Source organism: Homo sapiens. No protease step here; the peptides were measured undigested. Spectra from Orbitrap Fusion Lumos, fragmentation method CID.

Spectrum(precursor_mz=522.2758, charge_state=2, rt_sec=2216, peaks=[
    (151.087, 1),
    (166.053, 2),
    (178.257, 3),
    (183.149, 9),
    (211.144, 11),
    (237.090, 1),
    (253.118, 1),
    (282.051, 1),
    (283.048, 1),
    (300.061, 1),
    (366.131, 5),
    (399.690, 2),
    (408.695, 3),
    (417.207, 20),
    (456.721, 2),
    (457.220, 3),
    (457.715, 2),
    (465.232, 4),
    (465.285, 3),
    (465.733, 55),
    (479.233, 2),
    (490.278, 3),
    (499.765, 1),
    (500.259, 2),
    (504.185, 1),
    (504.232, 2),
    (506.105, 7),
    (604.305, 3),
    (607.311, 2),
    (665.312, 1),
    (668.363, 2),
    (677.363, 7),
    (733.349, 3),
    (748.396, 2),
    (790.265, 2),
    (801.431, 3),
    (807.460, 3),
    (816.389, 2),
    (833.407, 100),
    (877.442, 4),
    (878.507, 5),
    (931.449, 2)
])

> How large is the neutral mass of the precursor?
It comes to 1042.537 Da, via (m/z − 1.00728) × 2.

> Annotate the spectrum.
y1 at 166.053, y2 at 237.090, y5 at 607.311, y7 at 833.407, y7++ at 417.207, y8++ at 465.733, b2 at 211.144, b7 at 807.460, y7-NH3++ at 408.695, y8-NH3++ at 457.220, a2 at 183.149, precursor-CH4SO++ at 490.278, PEKELA internal at 668.363

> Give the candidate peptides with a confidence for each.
{"LPPEKELAM[Oxidation]": "secure"}

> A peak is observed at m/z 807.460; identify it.
The peak at m/z 807.460 is b7: the first 7 residues (LPPEKEL), charge 1+.

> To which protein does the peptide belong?
Elongation factor Tu, mitochondrial (TUFM, P49411), residues 394 to 402.

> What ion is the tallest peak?
The identity of the m/z 833.407 peak is y7: the last 7 residues (PEKELAM), charge 1+.

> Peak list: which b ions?
b2 and b7.